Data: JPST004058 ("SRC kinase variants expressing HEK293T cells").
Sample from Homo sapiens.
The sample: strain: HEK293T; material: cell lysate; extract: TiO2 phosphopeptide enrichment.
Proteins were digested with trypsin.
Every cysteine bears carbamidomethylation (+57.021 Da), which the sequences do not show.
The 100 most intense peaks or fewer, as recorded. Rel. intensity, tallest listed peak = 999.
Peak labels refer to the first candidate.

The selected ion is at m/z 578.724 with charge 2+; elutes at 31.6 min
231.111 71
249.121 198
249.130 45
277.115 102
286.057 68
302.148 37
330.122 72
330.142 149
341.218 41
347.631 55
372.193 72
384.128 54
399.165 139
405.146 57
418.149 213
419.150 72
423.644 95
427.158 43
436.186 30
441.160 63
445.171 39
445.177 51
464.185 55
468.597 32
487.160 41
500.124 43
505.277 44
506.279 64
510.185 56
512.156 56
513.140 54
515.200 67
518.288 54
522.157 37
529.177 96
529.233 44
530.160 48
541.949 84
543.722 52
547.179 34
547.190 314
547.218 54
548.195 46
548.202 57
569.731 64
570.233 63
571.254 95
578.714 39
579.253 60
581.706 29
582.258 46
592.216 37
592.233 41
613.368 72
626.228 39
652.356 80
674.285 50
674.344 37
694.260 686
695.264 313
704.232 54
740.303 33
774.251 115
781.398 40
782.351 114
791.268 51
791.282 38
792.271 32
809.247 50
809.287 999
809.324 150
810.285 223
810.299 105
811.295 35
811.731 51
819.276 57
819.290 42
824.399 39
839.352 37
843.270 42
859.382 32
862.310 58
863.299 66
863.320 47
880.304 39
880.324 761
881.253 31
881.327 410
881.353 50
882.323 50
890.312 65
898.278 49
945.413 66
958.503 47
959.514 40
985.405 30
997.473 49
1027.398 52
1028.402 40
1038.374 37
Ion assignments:
mz,ion
809.287,y5
880.324,y6
694.260,y4
881.327,y6 13C
547.190,y3
695.264,y4 13C
810.285,y5 13C
418.149,y2
249.121,a2
330.142,b3-H2O
277.115,b2
529.177,y3-H2O
419.150,y2 13C
863.299,y6-NH3
862.310,y6-H2O
405.146,y5(2+)
347.631,y4(2+)
1027.398,y7
882.323,y6 13C2
530.160,y3-NH3
863.320,y6-H2O 13C
548.195,y3 13C
592.233,b5-H2O
1028.402,y7 13C
445.171,b4-H2O
791.282,y5-H2O
811.295,y5 13C2
Suggested sequence: EFADFEY[+79.9663]R, 99%
Intensity explained: 56%
Protein: Protein LSM14 homolog A (LSM14A, Q8ND56)
Position in protein: 449-456
Organism: Homo sapiens
Measured neutral mass: 1155.433 Da